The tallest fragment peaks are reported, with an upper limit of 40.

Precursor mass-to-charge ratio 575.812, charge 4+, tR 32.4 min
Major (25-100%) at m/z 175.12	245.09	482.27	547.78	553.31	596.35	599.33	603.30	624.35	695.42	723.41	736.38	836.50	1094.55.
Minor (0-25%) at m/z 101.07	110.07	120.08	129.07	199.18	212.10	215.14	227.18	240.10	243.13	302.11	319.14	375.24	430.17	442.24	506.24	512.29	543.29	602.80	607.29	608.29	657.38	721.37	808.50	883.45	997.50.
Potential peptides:
#1 RIPN[+0.9840]AAVLLEQPNFHSHTVR: very strong, 98%
Modifications: deamidation on N4
Molecular formula: C102H162N32O29
Theoretical neutral mass: 2299.2185 Da
Matched intensity: 82%
Backbone bonds with an ion: 13 of 19
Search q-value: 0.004
Precursor neutral mass: 2299.219 Da
Order taken from the database: R1-N4, L9-Q11, T18-V19
Peak annotations:
624.35  b6
1094.55  y9
723.41  b7
482.27  b4
547.78  y9 2+
553.31  b5
599.33  y5
695.42  a7
736.38  y6
836.50  b8
596.35  a6
603.30  y10-NH3 2+
175.12  y1
212.10  int(PN)
602.80  y10-H2O 2+
199.18  int(LL-CO)
883.45  y7
120.08  Imm-F
110.07  Imm-H
808.50  a8
512.29  y4
243.13  int(LE)
997.50  y8
101.07  Imm-Q
215.14  int(LE-CO)
227.18  int(LL)
375.24  y3

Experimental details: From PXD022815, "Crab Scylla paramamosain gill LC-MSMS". Organism(s): Scylla paramamosain. Enzyme used for proteolysis: trypsin. Fragmentation: HCD; instrument: Orbitrap Fusion Lumos.